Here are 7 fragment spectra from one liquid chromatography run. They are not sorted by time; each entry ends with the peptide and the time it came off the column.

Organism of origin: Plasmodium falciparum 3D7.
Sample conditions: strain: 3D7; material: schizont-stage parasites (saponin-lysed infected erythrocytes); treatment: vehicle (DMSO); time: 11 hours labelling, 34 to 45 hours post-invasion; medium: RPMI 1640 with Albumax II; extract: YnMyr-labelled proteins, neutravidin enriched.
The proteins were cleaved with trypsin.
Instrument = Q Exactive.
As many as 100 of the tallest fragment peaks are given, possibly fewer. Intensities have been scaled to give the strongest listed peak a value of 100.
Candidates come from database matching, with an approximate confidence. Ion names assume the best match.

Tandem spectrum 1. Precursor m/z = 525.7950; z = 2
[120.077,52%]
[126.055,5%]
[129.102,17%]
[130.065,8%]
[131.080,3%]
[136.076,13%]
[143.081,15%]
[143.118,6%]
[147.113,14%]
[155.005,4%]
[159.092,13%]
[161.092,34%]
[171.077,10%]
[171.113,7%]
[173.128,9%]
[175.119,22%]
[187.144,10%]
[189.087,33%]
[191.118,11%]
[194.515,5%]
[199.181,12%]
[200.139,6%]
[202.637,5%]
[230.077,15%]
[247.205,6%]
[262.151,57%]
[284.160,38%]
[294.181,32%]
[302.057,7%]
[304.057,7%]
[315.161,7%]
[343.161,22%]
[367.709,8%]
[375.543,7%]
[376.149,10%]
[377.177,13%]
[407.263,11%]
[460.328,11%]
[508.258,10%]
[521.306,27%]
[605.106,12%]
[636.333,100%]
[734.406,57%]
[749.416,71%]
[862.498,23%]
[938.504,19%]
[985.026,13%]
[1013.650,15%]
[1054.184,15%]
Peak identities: 147.113 y1 +K; 294.181 y2 +F; 407.263 y3 +L; 521.306 y4 +N; 636.333 y5 +N[Deamidated]; 749.416 y6 +L; 862.498 y7 +L; 189.087 b2 +ST; 129.102 y1-H2O; 171.077 b2-H2O; 284.160 b3-H2O; 161.092 a2; 230.077 N[Deamidated]N internal; 343.161 LN[Deamidated]N internal
Rank 1: STLLN[Deamidated]NLFK
Estimated confidence: strong, 95%
Recorded at 62.1 min

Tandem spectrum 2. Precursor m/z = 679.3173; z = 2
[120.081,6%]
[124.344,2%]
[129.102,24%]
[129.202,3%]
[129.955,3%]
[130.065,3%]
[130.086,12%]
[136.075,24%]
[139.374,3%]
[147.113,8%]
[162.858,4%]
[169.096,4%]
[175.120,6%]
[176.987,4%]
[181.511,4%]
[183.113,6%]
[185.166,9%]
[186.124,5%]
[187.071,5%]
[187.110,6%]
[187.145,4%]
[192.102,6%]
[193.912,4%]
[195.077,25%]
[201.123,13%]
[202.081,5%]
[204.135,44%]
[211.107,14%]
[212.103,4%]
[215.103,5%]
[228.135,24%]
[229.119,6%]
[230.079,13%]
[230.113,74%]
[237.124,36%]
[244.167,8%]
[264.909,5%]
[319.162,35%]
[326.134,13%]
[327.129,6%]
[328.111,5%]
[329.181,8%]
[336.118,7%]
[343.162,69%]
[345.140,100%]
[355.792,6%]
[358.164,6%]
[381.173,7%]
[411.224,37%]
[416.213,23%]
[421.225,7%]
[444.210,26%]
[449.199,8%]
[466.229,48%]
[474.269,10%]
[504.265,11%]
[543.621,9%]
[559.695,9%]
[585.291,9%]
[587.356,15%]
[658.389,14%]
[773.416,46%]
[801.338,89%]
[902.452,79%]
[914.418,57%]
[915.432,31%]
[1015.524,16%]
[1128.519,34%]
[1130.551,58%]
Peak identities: 147.113 y1 +K; 204.135 y2 +G; 319.162 y3 +N[Deamidated]; 466.229 y4 +F; 801.338 y7 +GYD; 914.418 y8 +I; 1128.519 y10 +DV; 230.113 b2 +TQ; 345.140 b3 +D; 444.210 b4 +V; 129.102 y1-H2O; 130.086 y1-NH3; 186.124 y2-H2O; 187.110 y2-NH3; 449.199 y4-NH3; 212.103 b2-H2O; 327.129 b3-H2O; 328.111 b3-NH3; 416.213 a4; 215.103 DV internal; 336.118 GYD internal; 343.162 QDV internal; 120.081 imm F; 136.075 imm Y
Rank 1: TQDVIGYDFN[Deamidated]GK
Estimated confidence: very strong, 99%
Recorded at 53.6 min

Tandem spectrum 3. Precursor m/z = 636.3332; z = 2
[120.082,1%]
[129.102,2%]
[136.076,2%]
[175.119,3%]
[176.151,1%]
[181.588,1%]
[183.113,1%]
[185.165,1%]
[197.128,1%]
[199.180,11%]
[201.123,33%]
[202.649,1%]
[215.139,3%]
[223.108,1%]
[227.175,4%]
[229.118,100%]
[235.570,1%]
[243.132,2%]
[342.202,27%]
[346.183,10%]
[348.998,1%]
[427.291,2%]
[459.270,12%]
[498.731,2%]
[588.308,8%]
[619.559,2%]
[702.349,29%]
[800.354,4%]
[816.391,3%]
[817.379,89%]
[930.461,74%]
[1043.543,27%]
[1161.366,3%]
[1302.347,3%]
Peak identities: 175.119 y1 +R; 346.183 y3 +GN; 459.270 y4 +L; 588.308 y5 +E; 702.349 y6 +N; 817.379 y7 +N[Deamidated]; 930.461 y8 +L; 1043.543 y9 +I; 229.118 b2 +VE; 342.202 b3 +I; 800.354 y7-NH3; 201.123 a2; 199.180 IL-CO internal; 215.139 EI-CO internal; 227.175 IL internal; 243.132 EI internal
Rank 1: VEILN[Deamidated]NELGNR
Estimated confidence: very strong, 98%
Recorded at 48.4 min

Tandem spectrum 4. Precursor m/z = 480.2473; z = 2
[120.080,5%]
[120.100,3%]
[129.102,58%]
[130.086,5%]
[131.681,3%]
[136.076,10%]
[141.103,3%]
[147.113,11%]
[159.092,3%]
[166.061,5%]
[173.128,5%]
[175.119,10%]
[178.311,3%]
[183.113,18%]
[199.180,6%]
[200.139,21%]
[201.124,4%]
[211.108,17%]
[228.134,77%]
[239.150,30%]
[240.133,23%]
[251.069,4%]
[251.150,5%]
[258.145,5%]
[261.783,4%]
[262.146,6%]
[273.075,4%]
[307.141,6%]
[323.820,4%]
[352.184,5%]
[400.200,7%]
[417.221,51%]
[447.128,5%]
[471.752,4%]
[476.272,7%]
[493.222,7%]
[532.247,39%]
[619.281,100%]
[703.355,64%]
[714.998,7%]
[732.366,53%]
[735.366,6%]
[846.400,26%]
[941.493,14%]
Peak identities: 175.119 y1 +R; 417.221 y3 +QN; 532.247 y4 +N[Deamidated]; 619.281 y5 +S; 732.366 y6 +I; 846.400 y7 +N; 228.134 b2 +LN; 400.200 y3-NH3; 211.108 b2-NH3; 200.139 a2; 173.128 IS-CO internal; 183.113 IS-H2O internal; 201.124 IS internal
Rank 1: LNISN[Deamidated]QNR
Estimated confidence: very strong, 98%
Recorded at 23.3 min

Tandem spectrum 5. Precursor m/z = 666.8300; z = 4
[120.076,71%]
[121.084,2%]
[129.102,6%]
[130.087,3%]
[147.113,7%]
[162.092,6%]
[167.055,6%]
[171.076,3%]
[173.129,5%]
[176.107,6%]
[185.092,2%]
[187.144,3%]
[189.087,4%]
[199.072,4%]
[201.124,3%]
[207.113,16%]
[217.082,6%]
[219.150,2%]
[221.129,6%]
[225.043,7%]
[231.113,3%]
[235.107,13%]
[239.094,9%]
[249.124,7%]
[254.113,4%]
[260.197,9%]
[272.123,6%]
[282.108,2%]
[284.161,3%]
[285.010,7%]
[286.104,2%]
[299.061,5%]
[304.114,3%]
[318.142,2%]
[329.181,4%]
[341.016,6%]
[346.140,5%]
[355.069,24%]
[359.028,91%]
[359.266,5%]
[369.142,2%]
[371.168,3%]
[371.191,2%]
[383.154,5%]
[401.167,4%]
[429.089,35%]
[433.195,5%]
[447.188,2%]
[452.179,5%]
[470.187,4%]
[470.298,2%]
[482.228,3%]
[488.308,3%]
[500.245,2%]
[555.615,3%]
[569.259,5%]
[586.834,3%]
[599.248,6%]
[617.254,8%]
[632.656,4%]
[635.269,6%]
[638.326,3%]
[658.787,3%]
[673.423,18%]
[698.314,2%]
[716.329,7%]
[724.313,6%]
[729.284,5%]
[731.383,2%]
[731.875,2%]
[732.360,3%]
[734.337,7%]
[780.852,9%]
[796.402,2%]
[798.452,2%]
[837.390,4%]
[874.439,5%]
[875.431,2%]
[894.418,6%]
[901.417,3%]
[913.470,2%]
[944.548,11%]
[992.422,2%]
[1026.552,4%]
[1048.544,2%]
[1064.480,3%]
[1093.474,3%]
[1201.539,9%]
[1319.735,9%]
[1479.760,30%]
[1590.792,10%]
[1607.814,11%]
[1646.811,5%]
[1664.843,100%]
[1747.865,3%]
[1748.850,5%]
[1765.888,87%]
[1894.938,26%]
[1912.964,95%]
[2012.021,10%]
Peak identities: 147.113 y1 +K; 260.197 y2 +L; 359.266 y3 +V; 488.308 y4 +E; 673.423 y6 +GK; 944.548 y8 +RN[Deamidated]; 586.834 y10++ +ID; 1319.735 y11 +F; 1479.760 y12 +C[Carbamidomethyl]; 1607.814 y13 +Q; 1664.843 y14 +G; 555.615 y14+++; 1765.888 y15 +T; 1912.964 y16 +F; 638.326 y16+++; 2012.021 y17 +V; 235.107 b2 +FS; 129.102 y1-H2O; 130.087 y1-NH3; 470.298 y4-H2O; 731.383 y12-H2O++; 731.875 y12-NH3++; 1590.792 y13-NH3; 1747.865 y15-H2O; 1748.850 y15-NH3; 874.439 y15-H2O++; 1894.938 y16-H2O; 346.140 b3-H2O; 635.269 b6-H2O; 734.337 b7-H2O; 207.113 a2; 171.076 ST-H2O internal; 173.129 TV-CO internal; 189.087 ST internal; 199.072 SE-H2O internal; 201.124 TV internal; 217.082 SE internal; 221.129 FT-CO internal; 231.113 FT-H2O internal; 249.124 FT internal; 286.104 SES-H2O internal; 304.114 SES internal; 500.245 IDRN[Deamidated] internal
Rank 1: FSESTTVFTGQC[Carbamidomethyl]FIDRN[Deamidated]GKEVLK
Estimated confidence: very strong, 98%
Recorded at 56.9 min

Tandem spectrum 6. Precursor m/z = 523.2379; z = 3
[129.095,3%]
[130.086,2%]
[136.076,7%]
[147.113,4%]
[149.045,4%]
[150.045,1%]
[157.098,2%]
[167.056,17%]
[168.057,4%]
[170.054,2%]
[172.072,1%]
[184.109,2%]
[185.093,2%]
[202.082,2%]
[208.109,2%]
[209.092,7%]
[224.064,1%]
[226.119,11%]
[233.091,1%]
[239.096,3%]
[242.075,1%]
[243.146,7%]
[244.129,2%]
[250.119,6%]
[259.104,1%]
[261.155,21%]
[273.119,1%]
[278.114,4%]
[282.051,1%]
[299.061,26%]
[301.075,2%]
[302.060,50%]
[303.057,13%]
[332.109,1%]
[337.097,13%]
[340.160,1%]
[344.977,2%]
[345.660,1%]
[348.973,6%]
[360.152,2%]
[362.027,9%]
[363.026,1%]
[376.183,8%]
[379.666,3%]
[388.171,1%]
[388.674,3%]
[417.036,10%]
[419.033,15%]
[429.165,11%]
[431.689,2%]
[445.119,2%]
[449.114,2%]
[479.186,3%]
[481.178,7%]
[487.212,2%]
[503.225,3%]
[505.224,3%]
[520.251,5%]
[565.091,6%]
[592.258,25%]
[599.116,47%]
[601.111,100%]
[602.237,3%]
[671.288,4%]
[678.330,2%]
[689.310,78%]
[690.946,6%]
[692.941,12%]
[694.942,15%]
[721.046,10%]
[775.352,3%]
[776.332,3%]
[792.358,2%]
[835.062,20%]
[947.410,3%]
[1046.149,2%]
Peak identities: 147.113 y1 +K; 261.155 y2 +N; 376.183 y3 +N[Deamidated]; 505.224 y4 +E; 592.258 y5 +S; 689.310 y6 +P; 776.332 y7 +S; 388.674 y7++; 947.410 y9 +GN; 243.146 b2 +NK; 520.251 b4 +NY; 678.330 b6 +TG; 792.358 b7 +N; 130.086 y1-NH3; 244.129 y2-NH3; 487.212 y4-H2O; 379.666 y7-H2O++; 226.119 b2-NH3; 340.160 b3-NH3; 503.225 b4-NH3; 388.171 b7-NH3++; 431.689 b8-NH3++; 259.104 GNS internal; 273.119 TGN internal; 332.109 SEN[Deamidated] internal; 360.152 TGNS internal; 429.165 PSEN[Deamidated] internal; 136.076 imm Y
Rank 1: NKNYTGNSPSEN[Deamidated]NK
Estimated confidence: strong, 95%
Recorded at 15.1 min

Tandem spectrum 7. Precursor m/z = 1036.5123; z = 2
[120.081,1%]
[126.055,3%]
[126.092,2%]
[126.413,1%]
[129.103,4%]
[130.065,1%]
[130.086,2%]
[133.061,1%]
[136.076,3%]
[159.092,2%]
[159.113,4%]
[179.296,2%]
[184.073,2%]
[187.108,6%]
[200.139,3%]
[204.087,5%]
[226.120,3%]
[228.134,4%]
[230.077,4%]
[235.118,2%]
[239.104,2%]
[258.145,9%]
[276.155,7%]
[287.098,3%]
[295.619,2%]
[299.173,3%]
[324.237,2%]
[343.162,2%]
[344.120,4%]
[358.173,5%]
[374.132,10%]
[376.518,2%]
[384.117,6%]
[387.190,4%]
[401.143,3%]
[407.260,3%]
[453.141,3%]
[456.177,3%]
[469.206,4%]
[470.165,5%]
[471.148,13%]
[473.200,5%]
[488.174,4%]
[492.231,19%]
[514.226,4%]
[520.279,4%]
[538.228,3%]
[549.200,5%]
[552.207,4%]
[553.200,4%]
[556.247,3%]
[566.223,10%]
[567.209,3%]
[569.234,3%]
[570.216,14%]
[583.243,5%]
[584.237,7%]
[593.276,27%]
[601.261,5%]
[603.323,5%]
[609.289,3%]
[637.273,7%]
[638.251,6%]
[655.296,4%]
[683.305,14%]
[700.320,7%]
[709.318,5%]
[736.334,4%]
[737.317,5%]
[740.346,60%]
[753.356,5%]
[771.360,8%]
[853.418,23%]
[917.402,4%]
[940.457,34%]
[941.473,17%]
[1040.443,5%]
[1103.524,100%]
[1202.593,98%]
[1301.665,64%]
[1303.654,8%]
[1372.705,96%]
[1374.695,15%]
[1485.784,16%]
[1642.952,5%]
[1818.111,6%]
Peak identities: 276.155 y2 +EK; 492.231 y4 +SE; 593.276 y5 +T; 740.346 y6 +F; 940.457 y8 +SI; 1103.524 y9 +Y; 1202.593 y10 +V; 1301.665 y11 +V; 1372.705 y12 +A; 1485.784 y13 +I; 187.108 b2 +VS; 358.173 b4 +GN; 473.200 b5 +N[Deamidated]; 700.320 b7 +NI; 771.360 b8 +A; 129.103 y1-H2O; 130.086 y1-NH3; 258.145 y2-H2O; 387.190 y3-H2O; 226.120 b3-H2O; 456.177 b5-NH3; 569.234 b6-H2O; 570.216 b6-NH3; 683.305 b7-NH3; 753.356 b8-H2O; 159.113 a2; 200.139 NI-CO internal; 228.134 NI internal; 230.077 NN[Deamidated] internal; 287.098 GNN[Deamidated] internal; 299.173 NIA internal; 343.162 N[Deamidated]NI internal; 344.120 NN[Deamidated]N internal; 374.132 SGNN[Deamidated] internal; 401.143 GNN[Deamidated]N internal; 120.081 imm F; 136.076 imm Y
Rank 1: VSGNN[Deamidated]NIAVVYSIFTSEEK
Estimated confidence: strong, 95%
Recorded at 87.7 min